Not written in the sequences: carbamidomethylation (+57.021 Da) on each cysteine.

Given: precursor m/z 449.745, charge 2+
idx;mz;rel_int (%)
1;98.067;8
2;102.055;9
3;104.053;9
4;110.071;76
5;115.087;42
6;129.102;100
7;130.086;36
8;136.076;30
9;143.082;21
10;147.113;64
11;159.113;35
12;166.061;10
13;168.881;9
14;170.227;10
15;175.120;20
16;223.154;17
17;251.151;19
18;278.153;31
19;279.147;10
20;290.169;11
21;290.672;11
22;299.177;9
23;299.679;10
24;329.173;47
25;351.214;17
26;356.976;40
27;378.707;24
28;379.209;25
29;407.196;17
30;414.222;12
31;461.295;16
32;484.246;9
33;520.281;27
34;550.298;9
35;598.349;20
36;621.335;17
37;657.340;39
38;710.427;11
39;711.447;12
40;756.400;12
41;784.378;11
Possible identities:
1) AAVHIEMK, probability 99%
Modified residues: none
Calculated mass: 897.4742 Da
Explained intensity: 69%
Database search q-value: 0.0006
Measured neutral mass: 897.475 Da
Assigned peaks: 102.055 immonium E, 104.053 immonium M, 110.071 immonium H, 115.087 a2, 129.102 y1-H2O, 130.086 y1-NH3, 143.082 b2, 147.113 y1, 223.154 int HI-CO, 251.151 int HI, 278.153 y2, 329.173 y5 2+, 351.214 a4, 378.707 y6 2+, 379.209 b4, 407.196 y3, 414.222 y7 2+, 520.281 y4, 621.335 b6, 657.340 y5, 756.400 y6

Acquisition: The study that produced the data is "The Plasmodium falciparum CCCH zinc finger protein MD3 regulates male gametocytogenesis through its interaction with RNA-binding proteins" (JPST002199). Sample details: organism: Plasmodium falciparum. For digestion, trypsin was used. The method of fragmentation was HCD.